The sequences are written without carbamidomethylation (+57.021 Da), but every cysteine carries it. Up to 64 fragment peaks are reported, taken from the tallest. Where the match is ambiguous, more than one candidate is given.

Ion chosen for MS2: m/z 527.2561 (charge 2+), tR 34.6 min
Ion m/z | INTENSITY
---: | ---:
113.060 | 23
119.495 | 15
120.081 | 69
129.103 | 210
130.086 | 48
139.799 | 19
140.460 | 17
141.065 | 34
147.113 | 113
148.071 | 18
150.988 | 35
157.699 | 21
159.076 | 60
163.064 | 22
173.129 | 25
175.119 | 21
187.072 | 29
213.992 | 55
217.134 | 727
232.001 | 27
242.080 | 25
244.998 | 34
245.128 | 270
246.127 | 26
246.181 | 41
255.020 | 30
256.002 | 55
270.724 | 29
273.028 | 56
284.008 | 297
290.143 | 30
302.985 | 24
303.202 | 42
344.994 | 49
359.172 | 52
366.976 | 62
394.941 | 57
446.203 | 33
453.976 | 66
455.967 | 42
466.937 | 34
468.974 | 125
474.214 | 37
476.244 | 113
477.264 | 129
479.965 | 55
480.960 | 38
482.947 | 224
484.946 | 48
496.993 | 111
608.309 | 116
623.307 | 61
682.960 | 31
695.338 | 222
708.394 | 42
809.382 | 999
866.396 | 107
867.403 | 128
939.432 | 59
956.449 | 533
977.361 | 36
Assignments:
147.113 → y1
246.181 → y2
303.202 → y3
477.264 → y5
608.309 → y6
695.338 → y7
809.382 → y8
956.449 → y9
245.128 → b2
359.172 → b3
446.203 → b4
129.103 → y1-H2O
130.086 → y1-NH3
939.432 → y9-NH3
217.134 → a2
120.081 → immonium F
Candidate peptides:
1) PFNSMSSGVK 0.99
Mods: none; Elemental formula: C45H72N12O15S; Theoretical neutral mass: 1052.4961 Da; Precursor mass error: +1.5 ppm; Explained intensity: 60%

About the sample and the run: Sample organism: Homo sapiens. Note that fragmentation was by HCD.